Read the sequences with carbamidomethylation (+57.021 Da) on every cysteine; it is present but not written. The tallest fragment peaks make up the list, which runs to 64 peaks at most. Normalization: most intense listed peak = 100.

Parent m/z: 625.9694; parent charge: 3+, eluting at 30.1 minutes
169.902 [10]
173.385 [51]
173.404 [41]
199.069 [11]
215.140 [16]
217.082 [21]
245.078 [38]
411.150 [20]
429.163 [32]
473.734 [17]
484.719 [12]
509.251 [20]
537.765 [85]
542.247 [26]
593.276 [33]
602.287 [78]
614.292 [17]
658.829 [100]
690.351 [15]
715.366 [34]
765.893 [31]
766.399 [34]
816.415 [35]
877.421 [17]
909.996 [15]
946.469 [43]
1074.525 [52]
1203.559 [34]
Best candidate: DETTIIEGAGDDADIKGR (0.90)
Modifications: none | Calculated mass: 1874.8858 Da | Precursor error: +0.3 ppm | Share of listed intensity explained: 78% | Residues the ladder does not order: D1-E2, G10-R18
Peak identities:
169.902 [10] none
173.385 [51] none
173.404 [41] none
199.069 [11] none
215.140 [16] internal TI
217.082 [21] a2
245.078 [38] b2
411.150 [20] none
429.163 [32] b4-H2O
473.734 [17] y9++
484.719 [12] none
509.251 [20] y10++
537.765 [85] y11++
542.247 [26] b5-H2O
593.276 [33] y12-H2O++
602.287 [78] y12++
614.292 [17] none
658.829 [100] y13++
690.351 [15] none
715.366 [34] y14++
765.893 [31] y15++
766.399 [34] y15++ 13C
816.415 [35] y16++
877.421 [17] none
909.996 [15] none
946.469 [43] y9
1074.525 [52] y11
1203.559 [34] y12

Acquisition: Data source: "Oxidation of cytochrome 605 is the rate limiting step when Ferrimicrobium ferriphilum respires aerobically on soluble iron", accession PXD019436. The sample is from Ferrimicrobium acidiphilum DSM 19497. Conditions of this sample: run type: fraction series; strain: DSM 19497; material: cells; fraction: basic reverse phase fraction 02. The digesting enzyme was trypsin. Fragment spectra were generated by HCD and measured on Orbitrap Fusion.